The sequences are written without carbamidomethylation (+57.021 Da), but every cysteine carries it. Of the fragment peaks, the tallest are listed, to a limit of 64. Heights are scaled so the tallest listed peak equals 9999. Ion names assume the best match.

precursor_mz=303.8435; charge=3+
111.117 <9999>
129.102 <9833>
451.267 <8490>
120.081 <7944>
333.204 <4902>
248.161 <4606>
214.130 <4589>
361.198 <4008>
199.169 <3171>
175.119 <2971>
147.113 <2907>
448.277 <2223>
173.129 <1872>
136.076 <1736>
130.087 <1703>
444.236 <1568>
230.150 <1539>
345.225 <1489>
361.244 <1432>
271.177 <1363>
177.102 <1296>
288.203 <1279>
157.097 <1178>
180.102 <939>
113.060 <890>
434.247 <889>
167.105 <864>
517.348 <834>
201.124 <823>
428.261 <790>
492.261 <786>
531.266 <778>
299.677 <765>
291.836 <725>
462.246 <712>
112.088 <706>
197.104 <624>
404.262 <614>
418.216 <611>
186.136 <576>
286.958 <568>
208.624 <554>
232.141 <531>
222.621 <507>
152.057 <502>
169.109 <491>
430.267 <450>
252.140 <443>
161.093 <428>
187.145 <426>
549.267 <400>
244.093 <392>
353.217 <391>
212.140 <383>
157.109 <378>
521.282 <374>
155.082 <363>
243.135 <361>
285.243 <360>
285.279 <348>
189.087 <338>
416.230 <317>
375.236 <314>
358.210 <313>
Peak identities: 147.113: y1 +K, 248.161: y2 +T, 361.244: y3 +L, 448.277: y4 +S, 214.130: b2 +RG, 361.198: b3 +F, 462.246: b4 +T, 129.102: y1-H2O, 130.087: y1-NH3, 230.150: y2-H2O, 430.267: y4-H2O, 197.104: b2-NH3, 444.236: b4-H2O, 222.621: b4-H2O²⁺, 531.266: b5-H2O, 186.136: a2, 333.204: a3, 112.088: Imm-R-NH3, 120.081: Imm-F
Proposed peptides: {"RGFTSLTK": 0.99}
Mods: none; Chemical formula: C40H68N12O12; Mass error: +0.8 ppm; Matched intensity: 49%; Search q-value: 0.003; Protein: Large ribosomal subunit protein uL15 (rplO, Q2SU46); Position in protein: 64-71; Organism: Burkholderia thailandensis

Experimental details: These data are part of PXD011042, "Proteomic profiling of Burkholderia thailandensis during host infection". Species in the dataset: Homo sapiens and Burkholderia thailandensis. Click reaction with biotin-alkyne and streptavidin enrichment; short SDS-PAGE lane cut into 10 bands, in-gel trypsin digestion; nanoLC C18 coupled to Q Exactive, data-dependent top-15, label-free spectral counting. Recorded for this sample: extract: total lysate (input); fraction: gel band 9. Cleaved with trypsin. Spectrometer: Q Exactive.